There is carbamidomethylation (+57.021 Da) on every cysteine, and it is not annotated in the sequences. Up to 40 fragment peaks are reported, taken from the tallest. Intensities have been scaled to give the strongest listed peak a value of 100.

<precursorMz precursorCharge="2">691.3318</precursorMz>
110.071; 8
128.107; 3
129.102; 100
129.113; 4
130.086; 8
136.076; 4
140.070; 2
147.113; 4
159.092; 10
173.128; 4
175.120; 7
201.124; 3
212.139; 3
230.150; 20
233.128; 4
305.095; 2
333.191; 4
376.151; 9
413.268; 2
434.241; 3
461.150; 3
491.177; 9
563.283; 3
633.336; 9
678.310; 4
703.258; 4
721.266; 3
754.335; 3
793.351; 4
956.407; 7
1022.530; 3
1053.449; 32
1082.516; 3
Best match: VTKPYDDETWK
Confidence: 90%
Elemental formula: C63H92N14O21; Error: -5.1 ppm; Cleavages seen: 8 of 10; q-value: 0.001; Protein: Uncharacterized conserved protein, DUF2126 family (SAMN04488557_3179, A0A1I7NS88); Protein positions: 297-307
Peak identities: 129.102 y1-18 | 1053.449 y8 | 159.092 immonium W | 491.177 internal PYDD | 376.151 internal PYD | 130.086 y1-17 | 956.407 y7 | 147.113 y1 | 136.076 immonium Y | 678.310 y5 | 173.128 a2 | 333.191 y2 | 721.266 internal PYDDET | 563.283 y4 | 434.241 y3 | 201.124 b2 | 461.150 internal DDET

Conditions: The sample originates from Hyphomicrobium sp. MC8b. Sample details: strain: MC8b; material: cells; medium: mineral minimal medium; time: exponential phase; genome: PRJEB40967. Digest: trypsin. Recorded on Q Exactive HF.